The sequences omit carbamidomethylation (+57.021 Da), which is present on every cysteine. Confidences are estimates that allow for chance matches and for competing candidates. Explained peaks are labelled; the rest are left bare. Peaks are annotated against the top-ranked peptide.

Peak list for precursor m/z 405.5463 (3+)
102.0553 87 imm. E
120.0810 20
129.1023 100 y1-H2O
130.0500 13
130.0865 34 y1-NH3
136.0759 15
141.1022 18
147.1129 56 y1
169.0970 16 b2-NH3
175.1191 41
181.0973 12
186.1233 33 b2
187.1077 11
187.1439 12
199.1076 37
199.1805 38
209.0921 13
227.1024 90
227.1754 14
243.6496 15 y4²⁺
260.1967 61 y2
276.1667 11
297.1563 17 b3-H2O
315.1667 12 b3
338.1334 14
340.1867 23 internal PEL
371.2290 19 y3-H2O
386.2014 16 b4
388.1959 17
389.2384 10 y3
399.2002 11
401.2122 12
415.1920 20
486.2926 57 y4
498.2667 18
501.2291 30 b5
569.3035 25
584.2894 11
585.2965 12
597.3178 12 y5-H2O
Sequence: GKEADVEPELK
How sure: 99%
Competing matches: nothing close
Modifications: none
Molecular formula: C52H87N13O20
Precursor error: -1.6 ppm
Matched intensity: 55%
Backbone bonds with an ion: 8 of 10
Neutral mass: 1213.617 Da
Order taken from the database: G1-K2, V6-E7

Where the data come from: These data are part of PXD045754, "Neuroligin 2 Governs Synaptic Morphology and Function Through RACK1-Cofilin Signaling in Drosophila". The biological source of the sample is Drosophila melanogaster. Sample details: extract: affinity pull-down. Proteolysis was carried out with trypsin. Instrument: Q Exactive; fragmentation: HCD.